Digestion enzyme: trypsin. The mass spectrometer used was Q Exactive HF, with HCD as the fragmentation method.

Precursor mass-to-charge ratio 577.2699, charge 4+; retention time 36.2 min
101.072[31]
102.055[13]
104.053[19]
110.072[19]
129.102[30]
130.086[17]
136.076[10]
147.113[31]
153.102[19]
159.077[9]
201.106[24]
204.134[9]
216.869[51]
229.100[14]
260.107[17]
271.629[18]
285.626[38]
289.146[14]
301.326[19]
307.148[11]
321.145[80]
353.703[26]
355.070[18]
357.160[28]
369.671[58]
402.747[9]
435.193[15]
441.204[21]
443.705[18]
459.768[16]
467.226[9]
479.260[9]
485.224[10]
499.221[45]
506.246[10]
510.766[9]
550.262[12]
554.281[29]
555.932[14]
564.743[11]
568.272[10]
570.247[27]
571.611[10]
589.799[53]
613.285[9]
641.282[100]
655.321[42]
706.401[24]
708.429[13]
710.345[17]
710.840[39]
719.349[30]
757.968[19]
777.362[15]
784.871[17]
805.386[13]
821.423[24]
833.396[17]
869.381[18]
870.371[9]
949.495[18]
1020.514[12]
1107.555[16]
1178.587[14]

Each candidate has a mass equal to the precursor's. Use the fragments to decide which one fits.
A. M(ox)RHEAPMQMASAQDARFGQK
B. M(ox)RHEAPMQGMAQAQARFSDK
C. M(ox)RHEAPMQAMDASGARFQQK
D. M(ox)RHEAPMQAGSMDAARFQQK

A fits best. The b and y ions that match come to 27 for A, 15 for B, 19 for C and 17 for D.

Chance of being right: 99%
Annotation: 101.072 [imm Q], 102.055 [imm E], 104.053 [imm M], 110.072 [imm H], 129.102 [y1-H2O], 130.086 [y1-NH3], 147.113 [y1], 159.077 [internal-AS], 201.106 [internal-PM-CO], 229.100 [internal-PM], 260.107 [internal-MQ], 285.626 [b4²⁺], 321.145 [b5²⁺], 353.703 [y6²⁺], 357.160 [internal-PMQ], 369.671 [b6²⁺], 435.193 [b7²⁺], 441.204 [b3], 479.260 [y4], 499.221 [b8²⁺], 506.246 [b4-CH4SO], 510.766 [y9²⁺], 554.281 [y10²⁺], 555.932 [y15³⁺], 564.743 [b9²⁺], 570.247 [b4], 589.799 [y11²⁺], 613.285 [a5], 641.282 [b5], 655.321 [y12²⁺], 706.401 [y6], 710.345 [y13-H2O²⁺], 710.840 [y13-NH3²⁺], 719.349 [y13²⁺], 784.871 [y14²⁺], 821.423 [y7], 833.396 [y15²⁺], 869.381 [b7], 949.495 [y8], 1020.514 [y9], 1107.555 [y10], 1178.587 [y11]